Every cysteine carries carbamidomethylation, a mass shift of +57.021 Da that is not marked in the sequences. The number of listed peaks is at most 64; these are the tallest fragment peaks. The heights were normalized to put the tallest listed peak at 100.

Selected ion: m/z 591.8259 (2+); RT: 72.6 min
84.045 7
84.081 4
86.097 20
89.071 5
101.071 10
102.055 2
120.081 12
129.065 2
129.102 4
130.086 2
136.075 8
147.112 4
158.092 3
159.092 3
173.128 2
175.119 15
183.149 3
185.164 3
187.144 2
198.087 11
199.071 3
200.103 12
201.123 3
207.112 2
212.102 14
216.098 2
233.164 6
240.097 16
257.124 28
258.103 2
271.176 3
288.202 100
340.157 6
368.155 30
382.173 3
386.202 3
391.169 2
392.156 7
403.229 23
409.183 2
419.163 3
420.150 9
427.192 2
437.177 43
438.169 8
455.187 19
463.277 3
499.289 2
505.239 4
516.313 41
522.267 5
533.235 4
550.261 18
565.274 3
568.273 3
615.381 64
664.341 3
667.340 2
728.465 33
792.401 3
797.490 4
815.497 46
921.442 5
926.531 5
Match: [Gln->pyro-Glu]-QGAQSLVLDLR
Estimated confidence: 0.99
Not ruled out: none in contention
Modified residues: cyclisation to pyroglutamate on the N-terminus; Formula: C51H87N15O17; Theoretical neutral mass: 1181.6404 Da; Matched intensity: 81%; Bond coverage: 8 of 10; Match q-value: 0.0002; Protein: Carboxy-processing protease (PBR_0012, D8DXI2)
Ions assigned:
mz,ion
175.119,y1+
288.202,y2+
403.229,y3+
516.313,y4+
615.381,y5+
728.465,y6+
815.497,y7+
240.097,b3+
368.155,b4+
455.187,b5+
568.273,b6+
667.340,b7+
158.092,y1-NH3+
271.176,y2-NH3+
386.202,y3-NH3+
499.289,y4-NH3+
797.490,y7-H2O+
926.531,y8-NH3+
463.277,y8-H2O++
437.177,b5-H2O+
550.261,b6-H2O+
84.045,a1+
212.102,a3+
427.192,a5+
129.065,internal GA
173.128,internal SL-CO
198.087,internal QS-H2O
200.103,internal AQ
201.123,internal SL
216.098,internal QS
257.124,internal GAQ
86.097,immonium L/I
101.071,immonium Q

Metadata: The biological material was derived from Segatella baroniae B14. Prevotella bryantii B14 was grown anaerobically with or without monensin (ethanol vehicle control) and sampled over 72 h for label-free proteomics. The design compares monensin-treated and control cultures across time points, with triplicate cultures. Conditions of this sample: strain: B14; material: cells; medium: M2-B. The protein sample was treated with trypsin for digestion. Fragmentation by HCD; spectra measured on Q Exactive HF.